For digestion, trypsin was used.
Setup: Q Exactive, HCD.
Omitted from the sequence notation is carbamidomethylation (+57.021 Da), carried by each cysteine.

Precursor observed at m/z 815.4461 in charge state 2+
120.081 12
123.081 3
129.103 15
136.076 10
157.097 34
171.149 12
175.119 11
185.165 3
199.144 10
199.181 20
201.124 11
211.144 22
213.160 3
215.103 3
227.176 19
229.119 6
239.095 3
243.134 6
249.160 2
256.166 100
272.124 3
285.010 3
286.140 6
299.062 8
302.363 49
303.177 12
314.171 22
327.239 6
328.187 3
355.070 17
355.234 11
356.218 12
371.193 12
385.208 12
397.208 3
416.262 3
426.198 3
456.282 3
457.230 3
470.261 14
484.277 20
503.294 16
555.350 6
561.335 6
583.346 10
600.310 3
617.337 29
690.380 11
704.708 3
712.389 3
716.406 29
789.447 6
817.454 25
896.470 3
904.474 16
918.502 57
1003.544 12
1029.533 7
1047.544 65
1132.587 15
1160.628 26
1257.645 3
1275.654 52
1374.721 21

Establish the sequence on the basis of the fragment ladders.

The precursor, m/z 815.4461 with charge state 2+, has neutral mass 1628.878 Da.

Stepping through the y ions from the C-terminus, beginning from water plus a proton (19.018):
y1 175.119: +156.101 = R
y2 303.177: +128.058 = Q
y3 416.262: +113.085 = L/I
y4 503.294: +87.032 = S
y5 617.337: +114.043 = N
y6 716.406: +99.069 = V
y7 817.454: +101.048 = T
y8 918.502: +101.048 = T
y9 1047.544: +129.042 = E
y10 1160.628: +113.084 = L/I
y11 1275.654: +115.026 = D
y12 1374.721: +99.067 = V
From the final y ion to the full peptide (MH+): 255.16 = a gap consistent with R + V

b series from the N-terminal end, starting value H+ (1.007):
b(n) 157.097: +156.090 = a gap consistent with R, or G + V
b(n) 256.166: +99.069 = V
b(n) 355.234: +99.068 = V
b(n) 470.261: +115.027 = D
b(n) 583.346: +113.085 = L/I
b(n) 712.389: +129.043 = E

Reading, N- to C-terminus: [156.090]VVDLETTVNSLQR (unresolved stretches are given as masses). Mass does not tell L from I, so L stands for either.

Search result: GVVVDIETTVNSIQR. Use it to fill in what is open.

GV weighs 156.090, for the gap of 156.090.
Whole peptide: calculated 1628.873 Da, measured 1628.878.

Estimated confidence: high
Ion assignments: 129.103 -> a2 | 157.097 -> b2 | 171.149 -> int. VV-CO | 175.119 -> y1 | 199.144 -> int. VV | 201.124 -> int. TV | 215.103 -> int. VD | 229.119 -> int. DI | 243.134 -> int. IE | 256.166 -> b3 | 303.177 -> y2 | 314.171 -> int. VVD | 327.239 -> a4 | 328.187 -> int. VDI | 355.234 -> b4 | 416.262 -> y3 | 457.230 -> int. VDIE | 470.261 -> b5 | 503.294 -> y4 | 555.350 -> a6 | 583.346 -> b6 | 600.310 -> y5-NH3 | 617.337 -> y5 | 712.389 -> b7 | 716.406 -> y6 | 817.454 -> y7 | 896.470 -> b9-H2O | 918.502 -> y8 | 1029.533 -> y9-H2O | 1047.544 -> y9 | 1160.628 -> y10 | 1257.645 -> y11-H2O | 1275.654 -> y11 | 1374.721 -> y12